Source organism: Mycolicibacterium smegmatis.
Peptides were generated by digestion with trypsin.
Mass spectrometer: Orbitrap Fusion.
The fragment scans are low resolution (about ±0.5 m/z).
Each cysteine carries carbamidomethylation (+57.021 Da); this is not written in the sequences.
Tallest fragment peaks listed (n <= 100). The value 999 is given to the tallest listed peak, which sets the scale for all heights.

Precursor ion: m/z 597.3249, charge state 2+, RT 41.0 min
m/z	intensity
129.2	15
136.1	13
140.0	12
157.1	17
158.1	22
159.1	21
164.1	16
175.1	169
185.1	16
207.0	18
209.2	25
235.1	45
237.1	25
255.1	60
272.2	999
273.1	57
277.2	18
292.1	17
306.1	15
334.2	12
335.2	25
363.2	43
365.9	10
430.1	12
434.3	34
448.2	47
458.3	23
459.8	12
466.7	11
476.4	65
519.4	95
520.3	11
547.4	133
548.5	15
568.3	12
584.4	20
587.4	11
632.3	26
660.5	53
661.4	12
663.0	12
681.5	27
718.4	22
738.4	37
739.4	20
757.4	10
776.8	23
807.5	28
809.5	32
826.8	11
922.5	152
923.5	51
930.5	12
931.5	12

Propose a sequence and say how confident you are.
IAGPHALFDPR [firm, 99%]

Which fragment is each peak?
175.1: y1 | 272.2: y2 | 718.4: y6 | 476.4: b5 | 547.4: b6 | 660.5: b7 | 807.5: b8 | 922.5: b9 | 158.1: y1-NH3 | 255.1: y2-NH3 | 458.3: b5-H2O | 448.2: a5 | 519.4: a6 | 548.5: b6 13C | 661.4: b7 13C | 923.5: b9 13C

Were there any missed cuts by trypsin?
Missed sites: 0.

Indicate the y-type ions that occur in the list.
y1, y2 and y6.

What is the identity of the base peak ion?
m/z 272.2 represents y2, namely the last 2 residues (PR), charge 1+.

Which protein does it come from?
Enoyl-CoA hydratase (MSMEG_4709, A0R1D1), residues 117 to 127.